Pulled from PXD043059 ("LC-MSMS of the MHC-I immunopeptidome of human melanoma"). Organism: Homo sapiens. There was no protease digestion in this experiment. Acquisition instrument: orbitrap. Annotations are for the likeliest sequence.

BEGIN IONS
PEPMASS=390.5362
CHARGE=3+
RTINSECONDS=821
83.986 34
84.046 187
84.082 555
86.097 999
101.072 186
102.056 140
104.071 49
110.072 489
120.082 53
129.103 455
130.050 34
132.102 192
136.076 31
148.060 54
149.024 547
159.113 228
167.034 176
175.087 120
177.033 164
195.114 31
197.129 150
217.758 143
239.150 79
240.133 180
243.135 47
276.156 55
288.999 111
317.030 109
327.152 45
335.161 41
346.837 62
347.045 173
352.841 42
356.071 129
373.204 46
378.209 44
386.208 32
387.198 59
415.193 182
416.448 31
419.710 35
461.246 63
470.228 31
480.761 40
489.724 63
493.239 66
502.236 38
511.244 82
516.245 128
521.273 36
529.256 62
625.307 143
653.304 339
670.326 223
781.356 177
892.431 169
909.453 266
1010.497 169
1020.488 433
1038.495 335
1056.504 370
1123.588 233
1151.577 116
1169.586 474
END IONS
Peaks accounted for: 84.046 [Imm-E-H2O], 84.082 [Imm-K-NH3], 86.097 [Imm-L/I], 101.072 [Imm-Q], 102.056 [Imm-E], 110.072 [Imm-H], 132.102 [y1], 243.135 [y2-H2O], 327.152 [b5(2+)], 378.209 [y6(2+)], 387.198 [a3], 415.193 [b3], 511.244 [b8-NH3(2+)], 516.245 [b4], 625.307 [a5], 653.304 [b5], 781.356 [b6], 892.431 [b7-NH3], 909.453 [b7], 1010.497 [a8], 1020.488 [b8-H2O], 1038.495 [b8], 1169.586 [precursor]
Interpretation: REETHQKEI (99%)
Modifications: none
Elemental formula: C48H80N16O18
Precursor error: +2.7 ppm
Backbone bonds with an ion: 6 of 8
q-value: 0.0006
Source protein: CAP-Gly domain-containing linker protein 1 (CLIP1, P30622)
Residues the ladder does not order: R1-E3